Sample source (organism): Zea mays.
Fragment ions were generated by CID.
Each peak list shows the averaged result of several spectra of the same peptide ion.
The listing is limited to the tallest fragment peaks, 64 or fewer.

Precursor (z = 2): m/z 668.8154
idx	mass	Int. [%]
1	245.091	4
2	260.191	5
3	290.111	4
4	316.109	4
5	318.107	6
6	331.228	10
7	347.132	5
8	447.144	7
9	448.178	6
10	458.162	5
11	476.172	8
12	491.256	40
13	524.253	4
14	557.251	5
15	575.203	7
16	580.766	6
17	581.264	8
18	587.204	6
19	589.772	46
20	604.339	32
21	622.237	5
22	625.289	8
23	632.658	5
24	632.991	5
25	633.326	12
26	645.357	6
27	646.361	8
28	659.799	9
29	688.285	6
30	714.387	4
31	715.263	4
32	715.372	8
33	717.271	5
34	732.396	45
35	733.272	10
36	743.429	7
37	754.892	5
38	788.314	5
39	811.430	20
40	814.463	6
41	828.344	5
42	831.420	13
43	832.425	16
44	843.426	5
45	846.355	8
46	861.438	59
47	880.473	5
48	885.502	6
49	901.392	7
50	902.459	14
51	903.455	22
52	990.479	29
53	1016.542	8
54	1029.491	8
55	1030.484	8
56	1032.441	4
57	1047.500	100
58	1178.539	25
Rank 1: SAMGEEQIC[Carbamidomethyl]ALK
Est. probability: 99%
Chemical formula: C54H93N15O20S2
Intensity explained: 72%
Cleavages seen: 10 of 11
Protein's organism: Zea mays
Order not shown by the fragments: L11-K12
Assignments:
260.191,y2
290.111,b3
316.109,int. GEE
318.107,int. MGE
331.228,y3
347.132,b4
447.144,int. MGEE
448.178,a5
458.162,b5-H2O
476.172,b5
491.256,y4
524.253,y9^2
580.766,y10-H2O^2
581.264,y10-NH3^2
587.204,b6-H2O
589.772,y10^2
604.339,y5
625.289,y11^2
659.799,precursor-H2O^2
715.263,b7-H2O
715.372,y6-NH3
732.396,y6
733.272,b7
828.344,b8-H2O
843.426,y7-H2O
846.355,b8
861.438,y7
990.479,y8
1029.491,y9-H2O
1030.484,y9-NH3
1047.500,y9
1178.539,y10